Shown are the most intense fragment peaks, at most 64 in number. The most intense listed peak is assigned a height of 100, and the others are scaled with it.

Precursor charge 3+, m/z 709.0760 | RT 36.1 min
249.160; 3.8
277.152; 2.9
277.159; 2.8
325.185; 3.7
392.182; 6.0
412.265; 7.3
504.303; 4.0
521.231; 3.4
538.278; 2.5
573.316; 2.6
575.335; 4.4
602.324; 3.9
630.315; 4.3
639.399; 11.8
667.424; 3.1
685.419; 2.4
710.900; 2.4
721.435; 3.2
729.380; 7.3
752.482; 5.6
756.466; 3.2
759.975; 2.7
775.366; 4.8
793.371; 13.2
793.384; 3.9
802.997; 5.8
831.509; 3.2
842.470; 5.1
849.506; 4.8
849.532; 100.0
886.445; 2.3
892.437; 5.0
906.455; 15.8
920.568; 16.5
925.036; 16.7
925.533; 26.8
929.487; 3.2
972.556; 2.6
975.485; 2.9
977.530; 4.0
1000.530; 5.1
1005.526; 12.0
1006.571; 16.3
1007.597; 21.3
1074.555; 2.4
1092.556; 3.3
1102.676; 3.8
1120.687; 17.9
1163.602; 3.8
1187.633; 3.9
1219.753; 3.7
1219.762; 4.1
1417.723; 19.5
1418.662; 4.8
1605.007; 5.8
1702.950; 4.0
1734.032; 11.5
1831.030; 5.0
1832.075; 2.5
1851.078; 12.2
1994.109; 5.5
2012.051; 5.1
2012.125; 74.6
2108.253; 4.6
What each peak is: 412.265 (y3 +HKK), 639.399 (y5 +NI), 752.482 (y6 +L), 849.532 (y7 +P), 920.568 (y8 +A), 1007.597 (y9 +S), 504.303 (y9++), 1120.687 (y10 +L), 1219.753 (y11 +V), 1605.007 (y15), 802.997 (y15++), 1734.032 (y16 +E), 925.036 (y17++ +D), 2012.125 (y18 +Y), 1006.571 (y18++), 277.152 (b2 +IY), 392.182 (b3 +D), 521.231 (b4 +E), 793.371 (b7 +SGK), 906.455 (b8 +L), 1005.526 (b9 +V), 1102.676 (y10-H2O), 1831.030 (y17-H2O), 1994.109 (y18-H2O), 775.366 (b7-H2O), 1187.633 (b11-H2O), 249.160 (a2), 977.530 (a9), 325.185 (internal PLN), 575.335 (internal PLNIH), 925.533 (y17++ M+1)
Candidate sequences: {"IYDESGKLVLSAPLNIHKK": 0.99}
Elemental formula: C97H161N25O28 | Mass error: +5.6 ppm | Backbone bonds with an ion: 13 of 18 | Species: Chryseobacterium nematophagum | Observed mass: 2124.206 Da | Residues whose order the peaks leave open: S5-K7, N15-I16, H17-K19

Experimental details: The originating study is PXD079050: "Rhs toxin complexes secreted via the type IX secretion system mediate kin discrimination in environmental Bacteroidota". The material is from Chryseobacterium nematophagum. Experimental condition: material: culture supernatant (secreted proteins); time: overnight culture; extract: TCA precipitation. Protease: trypsin. The instrument used was timsTOF HT.